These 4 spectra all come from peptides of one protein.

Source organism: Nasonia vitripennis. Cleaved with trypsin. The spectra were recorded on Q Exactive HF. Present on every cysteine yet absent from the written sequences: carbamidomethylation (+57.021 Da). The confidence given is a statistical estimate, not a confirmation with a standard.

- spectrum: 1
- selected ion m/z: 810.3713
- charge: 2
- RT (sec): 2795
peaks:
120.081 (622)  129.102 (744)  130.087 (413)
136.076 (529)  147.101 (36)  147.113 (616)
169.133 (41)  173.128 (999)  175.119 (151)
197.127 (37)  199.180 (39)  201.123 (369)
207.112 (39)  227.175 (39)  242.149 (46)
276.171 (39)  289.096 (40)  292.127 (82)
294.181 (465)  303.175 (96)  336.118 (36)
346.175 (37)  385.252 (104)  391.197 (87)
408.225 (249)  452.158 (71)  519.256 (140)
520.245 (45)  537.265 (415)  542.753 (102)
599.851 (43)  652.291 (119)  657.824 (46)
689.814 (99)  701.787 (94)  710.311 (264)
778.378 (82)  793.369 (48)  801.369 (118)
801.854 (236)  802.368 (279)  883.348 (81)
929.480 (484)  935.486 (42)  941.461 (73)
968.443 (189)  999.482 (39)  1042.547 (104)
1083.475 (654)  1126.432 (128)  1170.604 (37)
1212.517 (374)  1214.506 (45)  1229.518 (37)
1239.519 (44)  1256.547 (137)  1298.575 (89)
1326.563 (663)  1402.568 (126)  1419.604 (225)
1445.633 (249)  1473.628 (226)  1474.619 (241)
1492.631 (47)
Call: SIYGDRFEDENFK
Chance of being right: 99%
Interpreted peaks:
m/z 147.113: y1
m/z 294.181: y2
m/z 408.225: y3
m/z 537.265: y4
m/z 652.291: y5
m/z 542.753: y8 2+
m/z 1256.547: y10
m/z 1419.604: y11
m/z 710.311: y11 2+
m/z 201.123: b2
m/z 968.443: b8
m/z 1083.475: b9
m/z 1212.517: b10
m/z 1326.563: b11
m/z 1473.628: b12
m/z 129.102: y1-H2O
m/z 130.087: y1-NH3
m/z 276.171: y2-H2O
m/z 391.197: y3-NH3
m/z 519.256: y4-H2O
m/z 520.245: y4-NH3
m/z 1239.519: y10-NH3
m/z 346.175: b3-H2O
m/z 173.128: a2
m/z 1445.633: a12
m/z 801.369: precursor-H2O 2+
m/z 801.854: precursor-NH3 2+
m/z 336.118: internal-YGD
m/z 120.081: immonium F
m/z 136.076: immonium Y
m/z 1474.619: b12 isotope

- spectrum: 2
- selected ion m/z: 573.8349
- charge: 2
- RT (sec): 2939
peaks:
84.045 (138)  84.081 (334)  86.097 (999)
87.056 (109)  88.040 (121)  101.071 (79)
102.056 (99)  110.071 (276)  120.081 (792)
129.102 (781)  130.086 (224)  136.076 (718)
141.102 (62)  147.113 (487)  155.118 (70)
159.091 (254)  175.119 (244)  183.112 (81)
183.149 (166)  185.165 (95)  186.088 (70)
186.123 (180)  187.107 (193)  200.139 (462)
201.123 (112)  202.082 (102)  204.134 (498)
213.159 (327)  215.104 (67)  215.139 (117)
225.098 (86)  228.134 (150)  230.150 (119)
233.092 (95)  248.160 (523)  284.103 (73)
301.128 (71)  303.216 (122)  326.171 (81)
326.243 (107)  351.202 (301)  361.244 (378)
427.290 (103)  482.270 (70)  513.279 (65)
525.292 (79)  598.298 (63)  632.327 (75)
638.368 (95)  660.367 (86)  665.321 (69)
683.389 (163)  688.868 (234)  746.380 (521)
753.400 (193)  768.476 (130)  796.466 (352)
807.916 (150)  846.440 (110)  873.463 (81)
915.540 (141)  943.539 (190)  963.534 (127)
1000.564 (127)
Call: AGRVEIGLFGK
Chance of being right: 99%
Interpreted peaks:
m/z 147.113: y1
m/z 204.134: y2
m/z 351.202: y3
m/z 513.279: b5
m/z 683.389: b7
m/z 796.466: b8
m/z 943.539: b9
m/z 1000.564: b10
m/z 129.102: y1-H2O
m/z 130.086: y1-NH3
m/z 186.123: y2-H2O
m/z 187.107: y2-NH3
m/z 101.071: a2
m/z 768.476: a8
m/z 915.540: a9
m/z 84.045: immonium E-H2O
m/z 84.081: immonium K-NH3
m/z 86.097: immonium L/I
m/z 102.056: immonium E
m/z 120.081: immonium F

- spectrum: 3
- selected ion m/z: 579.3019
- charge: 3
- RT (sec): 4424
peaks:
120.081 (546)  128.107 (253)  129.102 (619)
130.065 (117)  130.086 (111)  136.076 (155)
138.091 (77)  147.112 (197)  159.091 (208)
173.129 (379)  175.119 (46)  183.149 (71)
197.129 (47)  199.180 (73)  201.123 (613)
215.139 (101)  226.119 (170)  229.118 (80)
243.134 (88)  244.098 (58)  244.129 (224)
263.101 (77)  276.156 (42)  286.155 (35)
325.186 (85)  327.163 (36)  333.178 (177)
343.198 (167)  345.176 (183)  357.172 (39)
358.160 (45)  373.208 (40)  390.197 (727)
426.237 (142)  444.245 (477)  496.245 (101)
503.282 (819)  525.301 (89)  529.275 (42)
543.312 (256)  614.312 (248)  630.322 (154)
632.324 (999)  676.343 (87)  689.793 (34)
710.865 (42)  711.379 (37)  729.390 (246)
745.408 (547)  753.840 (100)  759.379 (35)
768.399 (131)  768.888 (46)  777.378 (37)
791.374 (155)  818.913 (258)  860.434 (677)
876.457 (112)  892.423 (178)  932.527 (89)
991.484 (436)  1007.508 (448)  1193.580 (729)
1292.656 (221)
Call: VTDKVWFDIEIGGEK
Chance of being right: 99%
Interpreted peaks:
m/z 147.112: y1
m/z 276.156: y2
m/z 333.178: y3
m/z 390.197: y4
m/z 503.282: y5
m/z 632.324: y6
m/z 745.408: y7
m/z 373.208: y7 2+
m/z 860.434: y8
m/z 1007.508: y9
m/z 1193.580: y10
m/z 1292.656: y11
m/z 710.865: y12 2+
m/z 768.399: y13 2+
m/z 818.913: y14 2+
m/z 201.123: b2
m/z 444.245: b4
m/z 543.312: b5
m/z 729.390: b6
m/z 876.457: b7
m/z 991.484: b8
m/z 496.245: b8 2+
m/z 129.102: y1-H2O
m/z 130.086: y1-NH3
m/z 614.312: y6-H2O
m/z 759.379: y13-H2O 2+
m/z 426.237: b4-H2O
m/z 525.301: b5-H2O
m/z 711.379: b6-H2O
m/z 173.129: a2
m/z 215.139: internal-IE-CO
m/z 229.118: internal-DI
m/z 243.134: internal-IE
m/z 244.129: internal-DK
m/z 263.101: internal-FD
m/z 286.155: internal-VW
m/z 327.163: internal-TDK-H2O
m/z 343.198: internal-DKV
m/z 345.176: internal-TDK
m/z 358.160: internal-DIE
m/z 529.275: internal-DKVW
m/z 120.081: immonium F
m/z 159.091: immonium W

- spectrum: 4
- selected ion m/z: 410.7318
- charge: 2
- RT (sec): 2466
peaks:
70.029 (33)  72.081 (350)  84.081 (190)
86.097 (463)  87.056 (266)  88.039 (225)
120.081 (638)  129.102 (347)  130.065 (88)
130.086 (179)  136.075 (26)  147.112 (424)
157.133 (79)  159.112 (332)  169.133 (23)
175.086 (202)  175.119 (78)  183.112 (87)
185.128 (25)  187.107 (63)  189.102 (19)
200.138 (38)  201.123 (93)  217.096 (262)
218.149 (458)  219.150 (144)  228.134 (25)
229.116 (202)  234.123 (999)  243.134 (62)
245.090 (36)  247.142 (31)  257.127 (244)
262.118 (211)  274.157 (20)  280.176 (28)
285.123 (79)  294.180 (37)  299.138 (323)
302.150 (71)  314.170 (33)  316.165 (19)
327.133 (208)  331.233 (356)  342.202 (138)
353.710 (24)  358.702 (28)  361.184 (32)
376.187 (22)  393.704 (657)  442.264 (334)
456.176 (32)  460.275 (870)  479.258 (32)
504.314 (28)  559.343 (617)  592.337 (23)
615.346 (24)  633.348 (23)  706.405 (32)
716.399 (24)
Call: NFVELAK
Chance of being right: 99%
Interpreted peaks:
m/z 147.112: y1
m/z 218.149: y2
m/z 331.233: y3
m/z 460.275: y4
m/z 559.343: y5
m/z 280.176: y5 2+
m/z 706.405: y6
m/z 353.710: y6 2+
m/z 262.118: b2
m/z 361.184: b3
m/z 129.102: y1-H2O
m/z 130.086: y1-NH3
m/z 200.138: y2-H2O
m/z 201.123: y2-NH3
m/z 442.264: y4-H2O
m/z 245.090: b2-NH3
m/z 87.056: a1
m/z 234.123: a2
m/z 157.133: internal-LA-CO
m/z 185.128: internal-LA
m/z 219.150: internal-FV-CO
m/z 229.116: internal-VE
m/z 243.134: internal-EL
m/z 247.142: internal-FV
m/z 314.170: internal-ELA
m/z 342.202: internal-VEL
m/z 376.187: internal-FVE
m/z 72.081: immonium V
m/z 84.081: immonium K-NH3
m/z 86.097: immonium L/I
m/z 120.081: immonium F

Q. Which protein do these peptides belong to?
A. Peptidyl-prolyl cis-trans isomerase (A0A7M7GIP1).

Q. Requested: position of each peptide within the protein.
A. VTDKVWFDIEIGGEK (30-44), AGRVEIGLFGK (45-55), NFVELAK (63-69), SIYGDRFEDENFK (105-117).

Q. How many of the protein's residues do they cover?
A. Covered: 46 of 208 residues = 22%.